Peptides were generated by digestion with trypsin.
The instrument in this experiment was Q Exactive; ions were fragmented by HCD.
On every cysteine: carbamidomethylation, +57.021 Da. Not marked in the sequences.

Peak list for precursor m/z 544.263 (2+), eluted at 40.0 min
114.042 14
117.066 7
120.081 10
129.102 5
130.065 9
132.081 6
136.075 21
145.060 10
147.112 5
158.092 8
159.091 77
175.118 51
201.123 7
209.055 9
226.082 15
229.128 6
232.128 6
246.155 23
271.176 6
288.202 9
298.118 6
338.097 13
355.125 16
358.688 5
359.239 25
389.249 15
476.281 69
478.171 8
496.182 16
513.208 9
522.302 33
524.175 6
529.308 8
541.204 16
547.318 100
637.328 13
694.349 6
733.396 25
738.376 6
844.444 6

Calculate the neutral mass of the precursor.
That works out to 1086.511 Da: (m/z − 1.00728) × 2.

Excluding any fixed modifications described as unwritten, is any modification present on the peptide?
Yes, the following: cyclisation to pyroglutamate on the N-terminus.

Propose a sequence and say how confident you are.
[Gln->pyro-Glu]-QNEWASTLR
Est. probability: 99%

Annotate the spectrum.
  158.09 y1-NH3
  159.09 immonium W
  175.12 y1
  209.06 b2-NH3
  226.08 b2
  271.18 y2-NH3
  288.20 y2
  338.10 b3-NH3
  355.13 b3
  358.69 y6-NH3²⁺
  389.25 y3
  476.28 y4
  513.21 a4
  524.18 b4-NH3
  529.31 y5-H2O
  541.20 b4
  547.32 y5
  733.40 y6

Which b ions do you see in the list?
b2, b3 and b4.

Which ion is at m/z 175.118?
The ion observed at m/z 175.118 is y1. It represents the last residue (R), charge 1+.

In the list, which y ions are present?
y1, y2, y3, y4, y5 and y6.

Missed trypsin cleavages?
No site was missed.